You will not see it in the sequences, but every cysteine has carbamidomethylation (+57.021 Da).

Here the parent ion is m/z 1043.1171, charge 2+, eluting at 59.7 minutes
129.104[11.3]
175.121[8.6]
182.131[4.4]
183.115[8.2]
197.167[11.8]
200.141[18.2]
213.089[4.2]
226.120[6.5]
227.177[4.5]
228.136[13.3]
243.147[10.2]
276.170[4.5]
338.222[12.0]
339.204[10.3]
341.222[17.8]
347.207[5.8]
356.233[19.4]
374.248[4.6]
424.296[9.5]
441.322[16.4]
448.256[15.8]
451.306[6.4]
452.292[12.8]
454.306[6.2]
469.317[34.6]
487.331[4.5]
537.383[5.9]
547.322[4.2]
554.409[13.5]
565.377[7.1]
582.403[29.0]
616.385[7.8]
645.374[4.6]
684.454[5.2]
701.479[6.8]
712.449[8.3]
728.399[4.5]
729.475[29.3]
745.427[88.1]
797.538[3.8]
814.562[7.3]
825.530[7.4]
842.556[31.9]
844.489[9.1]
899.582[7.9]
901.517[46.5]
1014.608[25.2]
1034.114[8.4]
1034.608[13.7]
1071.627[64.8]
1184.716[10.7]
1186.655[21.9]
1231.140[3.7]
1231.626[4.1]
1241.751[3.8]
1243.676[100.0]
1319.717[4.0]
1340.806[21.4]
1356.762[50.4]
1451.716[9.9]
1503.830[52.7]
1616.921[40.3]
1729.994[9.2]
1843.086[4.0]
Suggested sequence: KNLILFLGDGLGVPTVTATR
Estimated confidence: 99%
Formula: C95H161N25O27
Monoisotopic mass: 2084.1994 Da
Explained intensity: 90%
Backbone bonds with an ion: 17 of 19
Protein match: Intestinal-type alkaline phosphatase (ALPI, P09923)
Position in protein: 53-72
Measured neutral mass: 2084.220 Da
Residues the ladder does not order: K1-N2, P14-T15
Fragment assignments: y_1 at 175.12, internal-NL-CO at 200.14, b_2-NH3 at 226.12, internal-LI at 227.18, internal-NL at 228.14, b_2 at 243.15, y_2 at 276.17, b_3-H2O at 338.22, b_3-NH3 at 339.20, internal-NLI at 341.22, y_3 at 347.21, b_3 at 356.23, internal-ILF at 374.25, a_4 at 441.32, y_4 at 448.26, b_4-H2O at 451.31, b_4-NH3 at 452.29, internal-NLIL at 454.31, b_4 at 469.32, internal-LILF at 487.33, y_5 at 547.32, a_5 at 554.41, b_5-NH3 at 565.38, b_5 at 582.40, a_6 at 701.48, b_6-NH3 at 712.45, y_7-NH3 at 728.40, b_6 at 729.48, y_7 at 745.43, a_7 at 814.56, b_7-NH3 at 825.53, b_7 at 842.56, y_8 at 844.49, b_8 at 899.58, y_9 at 901.52, b_9 at 1014.61, precursor-H2O²⁺ at 1034.11, precursor-NH3²⁺ at 1034.61, b_10 at 1071.63, b_11 at 1184.72, y_12 at 1186.66, y_13 at 1243.68, b_13 at 1340.81, y_14 at 1356.76, y_15 at 1503.83, y_16 at 1616.92, y_17 at 1729.99, y_18 at 1843.09

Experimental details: The sample originates from Homo sapiens. Dissociation method: HCD.